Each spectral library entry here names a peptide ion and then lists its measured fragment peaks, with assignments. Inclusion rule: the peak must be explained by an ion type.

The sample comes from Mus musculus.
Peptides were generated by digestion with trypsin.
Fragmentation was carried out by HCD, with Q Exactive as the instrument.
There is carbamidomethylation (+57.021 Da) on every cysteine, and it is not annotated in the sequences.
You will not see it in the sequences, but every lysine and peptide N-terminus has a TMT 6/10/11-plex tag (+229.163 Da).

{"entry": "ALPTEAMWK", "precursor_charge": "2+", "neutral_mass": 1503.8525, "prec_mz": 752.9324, "moz": [102.0553,159.0913,199.1073,230.1700,273.2121,301.2070,376.2753,386.2960,399.1865,414.2908,562.3545,693.3956,741.4338,764.4323,812.4705,893.4752,943.5112,1091.5740,1204.6616], "rel": [5.4,7.0,5.1,100.0,24.4,78.4,41.5,18.4,6.8,43.6,20.9,10.3,9.2,11.6,10.1,4.7,7.4,33.9,5.9], "assignment": ["imm E","imm W","int. PT","cleaved tag","a1","b1","y1","a2","int. PTEA","b2","y2","y3","b5","y4","b6","y5","b7","y7","y8"]}
Certainty: 99%

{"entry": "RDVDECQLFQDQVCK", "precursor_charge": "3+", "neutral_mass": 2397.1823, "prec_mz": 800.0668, "moz": [101.0711,120.0807,133.0427,230.1696,244.0922,251.1522,276.1335,358.1994,376.2748,422.7205,501.2969,502.7358,536.3052,566.7651,623.3069,635.3731,696.8409,697.3412,698.3650,715.3917,746.4052,763.4315,818.3834,818.8849,827.4037,878.4581,989.4919,1006.5175,1104.5275,1132.5231,1153.5848,1217.6128,1245.6072], "rel": [27.3,61.9,12.1,55.4,17.8,14.4,11.2,55.5,49.6,14.6,10.1,19.7,100.0,89.1,36.2,40.7,10.3,12.0,8.6,27.6,25.0,27.9,18.1,23.2,14.2,30.0,11.3,14.6,12.6,18.5,11.0,14.1,9.1], "assignment": ["imm Q","imm F","imm C(cam)","cleaved tag","int. QD","b2++","int. FQ","b4++","y1","b5++","b2","b6++","y2","b7++","b8++","y3","b9++","b9++ M+1","b4-NH3","b4","y4-NH3","y4","b11++","b11++ M+1","b5-NH3","y5","y6-NH3","y6","a7","b7","y7","a8","b8"]}
Certainty: 99%

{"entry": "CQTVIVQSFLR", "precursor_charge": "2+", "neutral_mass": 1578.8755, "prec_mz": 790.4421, "moz": [101.0712,120.0808,133.0428,158.0921,175.1187,230.1700,362.2050,390.2001,518.2584,619.3065,718.3740,831.4583,862.5117,930.5262,1062.6266,1190.6918], "rel": [8.7,34.5,24.1,10.7,44.6,100.0,12.6,15.4,10.0,17.9,25.8,28.9,8.8,12.9,9.3,9.4], "assignment": ["imm Q","imm F","imm C(cam)","y1-NH3","y1","cleaved tag","a1","b1","b2","b3","b4","b5","y7","b6","y9","y10"]}
Certainty: 99%

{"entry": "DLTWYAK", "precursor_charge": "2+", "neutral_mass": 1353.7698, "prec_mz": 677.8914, "moz": [136.0755,159.0914,230.1699,345.1966,376.2751,430.2858,447.3122,458.2808,531.3346,541.3177,559.3279,610.3768,717.4120,727.3956,745.4072,796.4543,880.4761,897.5010,908.4705,979.5046,1010.5854], "rel": [17.7,11.5,100.0,57.8,51.1,12.5,30.0,23.5,6.4,8.1,34.8,26.7,12.3,6.5,19.9,18.6,6.1,12.9,16.6,7.8,10.1], "assignment": ["imm Y","imm W","cleaved tag","b1","y1","a2","y2","b2","a3","b3-H2O","b3","y3","a4","b4-H2O","b4","y4","y5-NH3","y5","b5","b6","y6"]}
Certainty: 99%